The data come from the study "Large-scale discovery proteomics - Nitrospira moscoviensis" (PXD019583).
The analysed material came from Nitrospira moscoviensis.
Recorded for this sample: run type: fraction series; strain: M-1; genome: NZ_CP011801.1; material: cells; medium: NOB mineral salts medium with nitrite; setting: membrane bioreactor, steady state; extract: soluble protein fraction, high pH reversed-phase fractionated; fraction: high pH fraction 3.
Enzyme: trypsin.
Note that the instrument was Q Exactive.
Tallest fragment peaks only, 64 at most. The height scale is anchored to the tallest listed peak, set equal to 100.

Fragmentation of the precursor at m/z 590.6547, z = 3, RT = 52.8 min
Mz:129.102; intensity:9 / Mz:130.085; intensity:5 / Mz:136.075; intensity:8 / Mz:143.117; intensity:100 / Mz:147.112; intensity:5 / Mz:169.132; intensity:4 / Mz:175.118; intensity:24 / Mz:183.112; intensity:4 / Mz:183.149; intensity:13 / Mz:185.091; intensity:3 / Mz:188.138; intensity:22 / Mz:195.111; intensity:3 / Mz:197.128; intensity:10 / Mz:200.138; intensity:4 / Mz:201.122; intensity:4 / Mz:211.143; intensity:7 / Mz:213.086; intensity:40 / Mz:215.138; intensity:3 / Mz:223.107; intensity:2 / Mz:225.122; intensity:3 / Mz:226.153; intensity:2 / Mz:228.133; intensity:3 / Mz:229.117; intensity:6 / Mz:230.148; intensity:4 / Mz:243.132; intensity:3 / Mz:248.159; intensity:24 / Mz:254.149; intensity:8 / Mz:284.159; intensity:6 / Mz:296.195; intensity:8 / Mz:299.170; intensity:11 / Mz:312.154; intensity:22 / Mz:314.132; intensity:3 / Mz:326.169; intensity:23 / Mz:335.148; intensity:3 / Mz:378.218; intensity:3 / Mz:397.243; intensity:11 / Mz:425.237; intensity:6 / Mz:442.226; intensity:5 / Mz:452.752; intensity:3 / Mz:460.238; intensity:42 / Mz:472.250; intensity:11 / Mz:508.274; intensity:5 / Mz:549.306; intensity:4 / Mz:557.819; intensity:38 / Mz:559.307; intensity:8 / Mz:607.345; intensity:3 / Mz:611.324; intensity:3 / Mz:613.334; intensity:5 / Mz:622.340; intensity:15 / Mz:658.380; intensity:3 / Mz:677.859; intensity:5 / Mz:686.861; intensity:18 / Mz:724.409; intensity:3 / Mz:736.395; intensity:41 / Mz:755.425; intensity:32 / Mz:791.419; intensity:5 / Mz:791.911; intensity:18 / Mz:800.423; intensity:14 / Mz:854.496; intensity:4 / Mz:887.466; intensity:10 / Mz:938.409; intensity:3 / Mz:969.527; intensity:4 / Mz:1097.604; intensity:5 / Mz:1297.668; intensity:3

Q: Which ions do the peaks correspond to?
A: 136.08 -> imm. Y; 143.12 -> a1; 175.12 -> y1; 183.15 -> internal-PI-CO; 200.14 -> internal-QV-CO; 201.12 -> internal-VE-CO; 211.14 -> internal-PI; 228.13 -> internal-QV; 229.12 -> internal-VE; 299.17 -> b2; 452.75 -> y7++; 472.25 -> y4; 549.31 -> y9-NH3++; 557.82 -> y9++; 611.32 -> y5-NH3; 613.33 -> y10-H2O++; 622.34 -> y10++; 677.86 -> y11-H2O++; 686.86 -> y11++; 724.41 -> y6-NH3; 736.40 -> y12++; 791.42 -> y13-H2O++; 791.91 -> y13-NH3++; 800.42 -> y13++; 887.47 -> y7-NH3; 1097.60 -> y9-NH3

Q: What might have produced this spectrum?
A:
1. [Carbamidomethyl]-IQVEEPIYIRPAER (probable, 85%)
2. another sequence or form (unlikely, 15%)